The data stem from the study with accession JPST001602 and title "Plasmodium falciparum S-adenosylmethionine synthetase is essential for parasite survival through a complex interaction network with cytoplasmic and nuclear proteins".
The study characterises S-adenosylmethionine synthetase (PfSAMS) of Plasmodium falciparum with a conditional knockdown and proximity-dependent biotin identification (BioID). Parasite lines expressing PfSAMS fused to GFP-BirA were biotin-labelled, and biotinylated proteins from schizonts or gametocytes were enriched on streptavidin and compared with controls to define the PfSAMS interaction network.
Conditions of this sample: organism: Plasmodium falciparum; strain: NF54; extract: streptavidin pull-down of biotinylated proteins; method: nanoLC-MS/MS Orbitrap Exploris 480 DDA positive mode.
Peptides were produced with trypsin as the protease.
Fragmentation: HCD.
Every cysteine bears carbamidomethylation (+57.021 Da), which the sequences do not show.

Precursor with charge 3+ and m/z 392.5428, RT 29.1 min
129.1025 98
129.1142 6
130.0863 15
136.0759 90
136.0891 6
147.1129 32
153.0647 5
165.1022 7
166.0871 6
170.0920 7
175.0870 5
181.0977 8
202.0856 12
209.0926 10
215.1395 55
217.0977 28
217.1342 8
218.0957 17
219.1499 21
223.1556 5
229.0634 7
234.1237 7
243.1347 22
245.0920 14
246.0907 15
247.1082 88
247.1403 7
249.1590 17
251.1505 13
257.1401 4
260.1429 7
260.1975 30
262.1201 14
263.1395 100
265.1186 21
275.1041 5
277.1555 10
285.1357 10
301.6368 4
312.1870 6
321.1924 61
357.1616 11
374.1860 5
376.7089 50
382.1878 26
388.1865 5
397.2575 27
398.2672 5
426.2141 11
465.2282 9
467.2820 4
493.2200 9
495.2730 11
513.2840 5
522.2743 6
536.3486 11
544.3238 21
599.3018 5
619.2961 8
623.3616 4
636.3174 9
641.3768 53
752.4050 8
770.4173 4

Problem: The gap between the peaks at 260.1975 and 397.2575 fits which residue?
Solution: A residue mass of 137.0589, that of histidine (H), matches the observed gap of 137.0600.

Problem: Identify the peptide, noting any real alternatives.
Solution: EYLEPFHLK
Est. probability: 0.99

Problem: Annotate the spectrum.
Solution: y1-H2O+ (129.1025) | y1-NH3+ (130.0863) | immonium Y (136.0759) | y1+ (147.1129) | y2+ (260.1975) | a2+ (265.1186) | b2-H2O+ (275.1041) | y5++ (321.1924) | y6-H2O++ (376.7089) | internal PFH (382.1878) | b3-H2O+ (388.1865) | y3+ (397.2575) | internal PFHL (495.2730) | y4+ (544.3238) | y5+ (641.3768) | y6-H2O+ (752.4050) | y6+ (770.4173)

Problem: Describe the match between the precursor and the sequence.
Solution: Using the theoretical m/z of 392.5414, one obtains an error of +3.7 ppm.